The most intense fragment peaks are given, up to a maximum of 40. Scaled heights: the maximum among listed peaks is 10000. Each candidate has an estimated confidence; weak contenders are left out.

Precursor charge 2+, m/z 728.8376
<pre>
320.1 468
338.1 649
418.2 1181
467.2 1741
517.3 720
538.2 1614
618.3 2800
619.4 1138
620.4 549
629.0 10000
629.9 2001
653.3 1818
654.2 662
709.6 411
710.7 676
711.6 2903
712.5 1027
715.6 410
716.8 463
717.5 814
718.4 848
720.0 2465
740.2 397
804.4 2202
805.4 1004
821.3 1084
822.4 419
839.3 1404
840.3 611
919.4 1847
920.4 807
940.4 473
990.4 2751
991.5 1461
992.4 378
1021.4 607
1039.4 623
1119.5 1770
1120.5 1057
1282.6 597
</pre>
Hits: {"AEHEADSVTVQDR": "99%"}
PTMs: none
Chemical formula: C58H93N19O25
Theoretical neutral mass: 1455.6590 Da
Matched intensity: 82%
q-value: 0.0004
Residues the ladder does not order: A1-E2, Q11-D12
Fragment matches:
mz,ion
320.1,b3-H2O+
338.1,b3+
418.2,y3+
467.2,b4+
517.3,y4+
538.2,b5+
618.3,y5+
619.4,y5+ 13C
629.0,y11++
653.3,b6+
654.2,b6+ 13C
717.5,y6+
720.0,precursor-H2O++
740.2,b7+
804.4,y7+
805.4,y7+ 13C
821.3,b8-H2O+
822.4,b8-H2O+ 13C
839.3,b8+
840.3,b8+ 13C
919.4,y8+
920.4,y8+ 13C
940.4,b9+
990.4,y9+
991.5,y9+ 13C
1021.4,b10-H2O+
1039.4,b10+
1119.5,y10+
1120.5,y10+ 13C
1282.6,b12+

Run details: Species listed for the study: Streptococcus agalactiae FSL S3-026 and Streptococcus dysgalactiae subsp. equisimilis SK1249. The sample was digested using trypsin. Fragment masses are of low resolution, good to about 0.5 m/z.